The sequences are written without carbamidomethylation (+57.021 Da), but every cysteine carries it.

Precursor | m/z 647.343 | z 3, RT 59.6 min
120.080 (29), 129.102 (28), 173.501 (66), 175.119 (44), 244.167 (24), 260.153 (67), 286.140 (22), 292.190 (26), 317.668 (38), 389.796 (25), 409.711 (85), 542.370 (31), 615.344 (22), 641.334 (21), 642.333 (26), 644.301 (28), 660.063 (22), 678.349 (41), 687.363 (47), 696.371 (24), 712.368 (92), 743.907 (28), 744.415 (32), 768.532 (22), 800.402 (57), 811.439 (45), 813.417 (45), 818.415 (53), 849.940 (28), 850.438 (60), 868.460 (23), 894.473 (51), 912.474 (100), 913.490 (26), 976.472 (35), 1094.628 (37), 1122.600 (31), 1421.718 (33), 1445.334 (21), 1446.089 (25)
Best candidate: [+27.9949]-IGRIEDVTPIPSDSTRR, less likely
Precursor neutral mass: 1939.007 Da
Ions assigned: [(175.119, "y1"), (260.153, "y4^2"), (317.668, "y5^2"), (818.415, "y7"), (409.711, "y7^2"), (712.368, "b6"), (811.439, "b7"), (912.474, "b8"), (1122.600, "b10"), (1421.718, "b13"), (800.402, "y7-H2O"), (913.490, "y8-H2O"), (894.473, "b8-H2O"), (1094.628, "a10"), (641.334, "p-H2O^3"), (644.301, "int(PSDSTR)")]

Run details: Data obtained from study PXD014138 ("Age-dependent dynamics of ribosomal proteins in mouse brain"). The analysed material came from Mus musculus. The sample was digested using trypsin. Instrument used: Orbitrap Fusion.